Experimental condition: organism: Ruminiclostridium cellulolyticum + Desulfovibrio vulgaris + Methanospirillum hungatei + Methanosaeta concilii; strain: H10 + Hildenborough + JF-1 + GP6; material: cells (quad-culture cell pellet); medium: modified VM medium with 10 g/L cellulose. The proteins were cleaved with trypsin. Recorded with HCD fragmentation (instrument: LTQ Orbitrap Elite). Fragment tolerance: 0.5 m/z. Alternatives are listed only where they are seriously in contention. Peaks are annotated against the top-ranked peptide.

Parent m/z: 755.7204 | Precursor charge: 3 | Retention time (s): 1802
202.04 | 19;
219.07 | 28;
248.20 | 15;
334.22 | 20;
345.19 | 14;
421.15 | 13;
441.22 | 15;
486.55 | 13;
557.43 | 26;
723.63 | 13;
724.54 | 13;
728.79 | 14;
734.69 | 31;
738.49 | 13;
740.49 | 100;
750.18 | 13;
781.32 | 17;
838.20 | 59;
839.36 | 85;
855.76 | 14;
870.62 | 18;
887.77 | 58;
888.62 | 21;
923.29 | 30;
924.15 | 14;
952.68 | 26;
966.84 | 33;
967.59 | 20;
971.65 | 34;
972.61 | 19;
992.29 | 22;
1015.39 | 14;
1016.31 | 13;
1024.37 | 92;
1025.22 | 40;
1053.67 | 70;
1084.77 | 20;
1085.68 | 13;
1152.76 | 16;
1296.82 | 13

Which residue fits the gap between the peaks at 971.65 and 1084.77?
Spacing 113.12 -> leucine or isoleucine (L/I), residue mass 113.08.

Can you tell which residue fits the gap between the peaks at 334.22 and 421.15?
A residue mass of 87.03, that of serine (S), matches the observed gap of 86.93.

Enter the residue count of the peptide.
Number of residues: 21.

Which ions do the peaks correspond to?
m/z 248.20: y2 +TK
m/z 557.43: y5 +PIV
m/z 870.62: y8 +GQK
m/z 971.65: y9 +T
m/z 486.55: y9^2
m/z 1084.77: y10 +I
m/z 723.63: y13^2 +M(ox)TL
m/z 781.32: y14^2 +D
m/z 838.20: y15^2 +N
m/z 887.77: y16^2 +V
m/z 923.29: y17^2 +A
m/z 966.84: y18^2 +S
m/z 1024.37: y19^2 +D
m/z 219.07: b2 +AM(ox)
m/z 334.22: b3 +D
m/z 421.15: b4 +S
m/z 972.61: y9 isotope
m/z 1085.68: y10 isotope

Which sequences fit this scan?
#1 AM(ox)DSAVNDM(ox)TLITGQKPIVTK, probability 0.99

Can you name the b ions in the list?
b2, b3 and b4.

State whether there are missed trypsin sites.
None.

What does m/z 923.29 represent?
The ion observed at m/z 923.29 is y17^2. It represents the last 17 residues (AVNDMTLITGQKPIVTK), charge 2+.